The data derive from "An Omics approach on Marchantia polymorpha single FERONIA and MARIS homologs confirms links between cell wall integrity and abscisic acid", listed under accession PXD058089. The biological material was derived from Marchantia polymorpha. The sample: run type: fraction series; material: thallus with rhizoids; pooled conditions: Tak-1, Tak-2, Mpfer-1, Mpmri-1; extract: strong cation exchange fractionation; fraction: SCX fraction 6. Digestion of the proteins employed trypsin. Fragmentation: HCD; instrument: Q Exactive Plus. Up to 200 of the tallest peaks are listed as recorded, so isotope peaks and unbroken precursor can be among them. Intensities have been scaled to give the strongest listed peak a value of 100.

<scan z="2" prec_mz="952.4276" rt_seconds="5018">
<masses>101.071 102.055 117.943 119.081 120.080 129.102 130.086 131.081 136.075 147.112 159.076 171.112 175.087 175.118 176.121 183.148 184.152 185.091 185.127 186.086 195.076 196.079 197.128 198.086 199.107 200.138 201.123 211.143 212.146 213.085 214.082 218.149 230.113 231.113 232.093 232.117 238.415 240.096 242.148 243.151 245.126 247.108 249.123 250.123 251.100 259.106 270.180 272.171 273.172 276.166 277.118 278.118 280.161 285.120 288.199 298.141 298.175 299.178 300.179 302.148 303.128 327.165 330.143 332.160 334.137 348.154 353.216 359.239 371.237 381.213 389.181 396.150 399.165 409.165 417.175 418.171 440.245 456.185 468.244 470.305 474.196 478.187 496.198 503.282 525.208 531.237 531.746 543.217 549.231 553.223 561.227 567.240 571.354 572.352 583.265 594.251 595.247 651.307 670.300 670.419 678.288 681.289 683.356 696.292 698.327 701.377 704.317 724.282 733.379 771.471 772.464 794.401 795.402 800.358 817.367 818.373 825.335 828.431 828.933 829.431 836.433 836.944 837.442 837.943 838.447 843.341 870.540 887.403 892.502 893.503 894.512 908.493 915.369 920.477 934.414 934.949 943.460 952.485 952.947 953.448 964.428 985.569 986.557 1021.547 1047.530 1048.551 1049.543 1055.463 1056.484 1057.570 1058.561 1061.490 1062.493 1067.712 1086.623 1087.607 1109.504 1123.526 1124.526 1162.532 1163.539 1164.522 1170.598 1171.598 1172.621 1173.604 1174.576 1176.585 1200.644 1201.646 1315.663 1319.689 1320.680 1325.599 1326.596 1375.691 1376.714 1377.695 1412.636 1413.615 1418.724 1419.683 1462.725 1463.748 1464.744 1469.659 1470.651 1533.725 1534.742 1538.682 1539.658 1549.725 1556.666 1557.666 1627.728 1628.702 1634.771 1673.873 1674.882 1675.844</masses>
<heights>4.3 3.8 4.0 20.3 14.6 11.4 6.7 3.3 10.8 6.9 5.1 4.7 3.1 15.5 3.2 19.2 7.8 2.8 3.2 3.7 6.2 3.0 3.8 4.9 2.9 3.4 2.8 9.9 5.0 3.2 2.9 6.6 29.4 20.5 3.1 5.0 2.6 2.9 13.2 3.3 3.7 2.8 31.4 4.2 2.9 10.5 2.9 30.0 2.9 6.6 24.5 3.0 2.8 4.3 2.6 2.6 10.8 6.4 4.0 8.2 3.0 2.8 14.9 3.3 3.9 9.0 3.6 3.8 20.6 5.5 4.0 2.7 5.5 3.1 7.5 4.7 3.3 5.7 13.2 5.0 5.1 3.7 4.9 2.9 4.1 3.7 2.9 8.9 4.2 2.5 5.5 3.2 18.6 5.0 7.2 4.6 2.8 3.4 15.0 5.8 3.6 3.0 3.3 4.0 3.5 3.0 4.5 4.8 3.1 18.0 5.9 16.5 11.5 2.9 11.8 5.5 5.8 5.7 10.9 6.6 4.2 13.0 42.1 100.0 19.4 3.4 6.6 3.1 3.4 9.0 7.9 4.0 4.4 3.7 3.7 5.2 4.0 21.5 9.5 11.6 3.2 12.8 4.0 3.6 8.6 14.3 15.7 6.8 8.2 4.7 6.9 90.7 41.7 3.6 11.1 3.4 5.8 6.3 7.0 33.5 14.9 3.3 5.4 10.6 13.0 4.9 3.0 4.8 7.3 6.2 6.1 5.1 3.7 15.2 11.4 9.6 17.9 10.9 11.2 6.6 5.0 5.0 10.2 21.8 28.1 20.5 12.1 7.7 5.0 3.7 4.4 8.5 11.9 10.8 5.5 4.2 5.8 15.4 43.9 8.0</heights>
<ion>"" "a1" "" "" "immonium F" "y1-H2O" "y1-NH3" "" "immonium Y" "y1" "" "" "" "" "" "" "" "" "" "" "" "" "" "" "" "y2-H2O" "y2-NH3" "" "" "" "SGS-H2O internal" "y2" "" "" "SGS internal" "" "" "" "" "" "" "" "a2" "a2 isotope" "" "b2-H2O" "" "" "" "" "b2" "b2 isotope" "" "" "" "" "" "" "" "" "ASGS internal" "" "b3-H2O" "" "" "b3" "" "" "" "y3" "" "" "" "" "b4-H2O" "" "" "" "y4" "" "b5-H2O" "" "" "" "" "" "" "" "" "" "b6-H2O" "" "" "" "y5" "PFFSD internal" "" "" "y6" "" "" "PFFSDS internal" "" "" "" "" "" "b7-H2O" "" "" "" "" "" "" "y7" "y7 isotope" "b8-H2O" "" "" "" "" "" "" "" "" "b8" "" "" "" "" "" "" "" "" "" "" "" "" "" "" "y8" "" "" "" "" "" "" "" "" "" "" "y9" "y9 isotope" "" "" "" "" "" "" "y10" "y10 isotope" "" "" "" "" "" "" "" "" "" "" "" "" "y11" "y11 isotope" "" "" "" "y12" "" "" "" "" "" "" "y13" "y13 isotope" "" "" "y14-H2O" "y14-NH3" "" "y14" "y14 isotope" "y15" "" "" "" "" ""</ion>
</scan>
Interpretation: EFASGSYTPFFSDSYAK 0.99
Molecular formula: C89H118N18O29
Calculated monoisotopic mass: 1902.8312 Da
Intensity explained: 31%
Bond coverage: 15 of 16
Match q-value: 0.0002
Protein: Auxin transport protein BIG (AXG93_4324s1370, A0A176VZX8)
Location: 3009-3025
Protein's organism: Marchantia polymorpha
Neutral mass: 1902.841 Da
Order taken from the database: E1-F2